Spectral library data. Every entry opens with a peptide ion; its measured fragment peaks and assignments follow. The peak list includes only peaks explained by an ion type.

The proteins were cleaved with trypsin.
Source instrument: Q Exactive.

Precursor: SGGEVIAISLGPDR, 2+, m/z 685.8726
145.0633 357 b2
213.1634 166 int(VI)
331.1309 506 b4
343.1645 128 int(GGEV)
387.2040 193 y3
430.2020 999 b5
614.3251 452 b7
627.3325 112 y6-NH3
644.3388 411 y6
757.4323 515 y7
814.4568 131 b9
828.4664 991 y8
941.5433 594 y9
1040.6216 166 y10
Reliability: 99%